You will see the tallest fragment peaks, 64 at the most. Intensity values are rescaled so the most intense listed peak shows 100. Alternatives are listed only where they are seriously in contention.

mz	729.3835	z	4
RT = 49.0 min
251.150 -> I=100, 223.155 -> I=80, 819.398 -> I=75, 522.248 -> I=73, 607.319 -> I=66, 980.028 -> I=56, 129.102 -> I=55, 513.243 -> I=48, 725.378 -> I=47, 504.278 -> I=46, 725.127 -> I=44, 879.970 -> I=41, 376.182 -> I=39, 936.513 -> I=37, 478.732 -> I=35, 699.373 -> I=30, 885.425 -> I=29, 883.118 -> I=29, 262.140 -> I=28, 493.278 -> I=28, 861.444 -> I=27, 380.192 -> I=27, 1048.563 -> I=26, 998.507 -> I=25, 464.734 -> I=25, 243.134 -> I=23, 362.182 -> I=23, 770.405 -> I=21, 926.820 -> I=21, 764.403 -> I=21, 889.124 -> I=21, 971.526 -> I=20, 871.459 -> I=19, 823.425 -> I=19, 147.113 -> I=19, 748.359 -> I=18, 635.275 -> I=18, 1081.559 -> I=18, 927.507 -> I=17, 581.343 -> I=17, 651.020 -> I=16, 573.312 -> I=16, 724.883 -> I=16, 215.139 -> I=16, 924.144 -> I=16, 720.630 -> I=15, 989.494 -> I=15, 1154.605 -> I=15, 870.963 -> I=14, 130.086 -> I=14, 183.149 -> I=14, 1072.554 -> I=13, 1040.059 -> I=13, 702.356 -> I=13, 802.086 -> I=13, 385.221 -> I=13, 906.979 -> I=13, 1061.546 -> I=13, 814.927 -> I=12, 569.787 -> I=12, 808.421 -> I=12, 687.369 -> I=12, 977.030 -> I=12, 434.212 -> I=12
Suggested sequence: HLEINPDHSIIETLRQKAEADKNDK [0.99]
Mods: none
Chemical formula: C124H204N38O43
Calculated mass: 2913.4944 Da
Protein match: Heat shock protein HSP 90-alpha (HSP90AA1, P07900)
Location: 633-657
Stretches of unproven order: H1-L2, P6-D7, E12-A18, E19-D21
What each peak is: 147.113 (y1 +K), 262.140 (y2 +D), 376.182 (y3 +N), 504.278 (y4 +K), 823.425 (y14++), 879.970 (y15++ +I), 936.513 (y16++ +I), 980.028 (y17++ +S), 1154.605 (y20++ +PDH), 251.150 (b2 +HL), 380.192 (b3 +E), 493.278 (b4 +I), 607.319 (b5 +N), 819.398 (b7 +PD), 478.732 (b8++ +H), 522.248 (b9++ +S), 1048.563 (b18++), 699.373 (b18+++), 129.102 (y1-H2O), 130.086 (y1-NH3), 870.963 (y15-H2O++), 871.459 (y15-NH3++), 927.507 (y16-H2O++), 362.182 (b3-H2O), 513.243 (b9-H2O++), 569.787 (b10-H2O++), 1040.059 (b18-NH3++), 223.155 (a2), 724.883 (p-H2O++++), 725.127 (p-NH3++++), 215.139 (internal TL), 243.134 (internal LE), 725.378 (p-NH3++++ isotope)
Likely interfering peptide: RVEPVC[Carbamidomethyl]SGLQAQILHC[Carbamidomethyl]YR (3+), giving 385.221 (b3), 581.343 (b5), 635.275 (y4), 748.359 (y5), 861.444 (y6), 885.425 (b8), 989.494 (y7), 998.507 (b9)

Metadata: Sample species: Homo sapiens. Experimental condition: clinical group: histologically normal; time: fetal; material: ovary; extract: basic reversed-phase peptide fractionation; method: basic reversed-phase fractionation, LTQ Orbitrap Elite; fraction: 20. Cleavage enzyme: trypsin. Method used for fragmentation: HCD.